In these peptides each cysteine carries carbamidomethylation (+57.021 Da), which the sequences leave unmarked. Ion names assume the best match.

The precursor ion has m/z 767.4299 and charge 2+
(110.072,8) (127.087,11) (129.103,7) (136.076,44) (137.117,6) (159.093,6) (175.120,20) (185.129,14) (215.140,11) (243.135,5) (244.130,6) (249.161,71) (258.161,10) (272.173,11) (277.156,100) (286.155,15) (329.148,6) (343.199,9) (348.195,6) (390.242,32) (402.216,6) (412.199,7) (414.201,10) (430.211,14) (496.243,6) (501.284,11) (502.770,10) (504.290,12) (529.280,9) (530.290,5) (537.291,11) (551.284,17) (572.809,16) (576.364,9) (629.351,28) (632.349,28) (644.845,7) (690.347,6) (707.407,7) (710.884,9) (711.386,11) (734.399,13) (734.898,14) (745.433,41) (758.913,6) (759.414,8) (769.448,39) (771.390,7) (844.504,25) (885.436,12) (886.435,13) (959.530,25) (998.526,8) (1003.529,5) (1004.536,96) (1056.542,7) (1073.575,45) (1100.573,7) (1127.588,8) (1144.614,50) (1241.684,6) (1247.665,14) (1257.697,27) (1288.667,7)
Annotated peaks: [(175.12, "y1"), (504.29, "y4"), (632.35, "y5"), (745.43, "y6"), (844.50, "y7"), (959.53, "y8"), (1073.58, "y9"), (537.29, "y9++"), (572.81, "y10++"), (1257.70, "y11"), (629.35, "y11++"), (710.88, "y12++"), (277.16, "b2"), (390.24, "b3"), (690.35, "b6"), (1144.61, "b10"), (1056.54, "y9-NH3"), (249.16, "a2"), (758.91, "precursor-NH3++"), (185.13, "internal-LA"), (329.15, "internal-NDV"), (348.20, "internal-YLA"), (414.20, "internal-LAND"), (136.08, "imm. Y"), (711.39, "y12++ M+1"), (759.41, "precursor-NH3++ M+1")]
Top hit: LYLANDVIQNSKR (confidence 0.99)
Modified residues: none; Calculated mass: 1532.8311 Da; Error: +9.2 ppm; Share of listed intensity explained: 59%; Backbone bonds with an ion: 11 of 12; Precursor neutral mass: 1532.845 Da

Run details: Species of origin: Homo sapiens. Recorded for this sample: extract: whole proteome; method: triplex SILAC (light/medium/heavy), basic reversed-phase fractionation, Q Exactive; silac mix: light DMSO, medium lenalidomide 1 uM, heavy lenalidomide 10 uM; fraction: 13. The fragmentation method was HCD.